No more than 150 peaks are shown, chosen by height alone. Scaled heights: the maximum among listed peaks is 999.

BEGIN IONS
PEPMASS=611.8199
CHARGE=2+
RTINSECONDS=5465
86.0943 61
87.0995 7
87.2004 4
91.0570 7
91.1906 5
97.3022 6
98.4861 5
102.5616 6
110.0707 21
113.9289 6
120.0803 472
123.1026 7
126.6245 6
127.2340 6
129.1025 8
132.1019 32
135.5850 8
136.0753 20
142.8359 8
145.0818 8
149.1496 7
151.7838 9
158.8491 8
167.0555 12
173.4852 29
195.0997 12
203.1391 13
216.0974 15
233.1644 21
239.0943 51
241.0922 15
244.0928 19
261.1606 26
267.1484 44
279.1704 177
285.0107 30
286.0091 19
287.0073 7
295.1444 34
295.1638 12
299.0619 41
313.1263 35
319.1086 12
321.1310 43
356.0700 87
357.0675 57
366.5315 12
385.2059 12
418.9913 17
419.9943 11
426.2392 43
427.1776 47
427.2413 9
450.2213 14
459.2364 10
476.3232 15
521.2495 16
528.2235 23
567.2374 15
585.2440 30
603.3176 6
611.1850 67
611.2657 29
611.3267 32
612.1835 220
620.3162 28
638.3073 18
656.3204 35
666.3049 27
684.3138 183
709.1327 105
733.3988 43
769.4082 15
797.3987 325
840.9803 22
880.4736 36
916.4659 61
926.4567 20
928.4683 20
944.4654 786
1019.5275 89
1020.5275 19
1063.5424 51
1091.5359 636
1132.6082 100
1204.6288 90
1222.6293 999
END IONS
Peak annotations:
86.0943: imm L/I
110.0707: imm H
120.0803: imm F
132.1019: y1
261.1606: y2-H2O
267.1484: int. FF-CO
279.1704: y2
295.1444: int. FF
426.2392: y3
427.1776: b4
427.2413: y3+i
521.2495: b6-CH4SO
528.2235: b5
567.2374: b6-H2O
585.2440: b6
620.3162: b7-CH4SO
656.3204: a7
666.3049: b7-H2O
684.3138: b7
733.3988: b8-CH4SO
769.4082: a8
797.3987: b8
880.4736: b9-CH4SO
916.4659: a9
926.4567: b9-H2O
944.4654: b9
1063.5424: a10
1091.5359: b10
1222.6293: p
Peptide: AM[+15.9949]AHTGVIFFL
Estimated confidence: 0.99
Monoisotopic mass: 1221.6216 Da | Intensity explained: 73% | Bonds covered: 7 of 10 | Source protein: Sodium-coupled neutral amino acid transporter 5 (SLC38A5, Q8WUX1) | Residues: 72-82 | Species: Homo sapiens | Measured neutral mass: 1221.625 Da

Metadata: The sample analysed here came from Homo sapiens. Conditions of this sample: run type: fraction series; strain: SK-N-MC expressing HLA-A*02:01; material: cells; health: Ewing sarcoma; treatment: untreated; extract: HLA class I peptides (bb7.2 immunoprecipitation); fraction: 8. A protease was not used on the sample before the peptides were measured. The instrument was Orbitrap Fusion.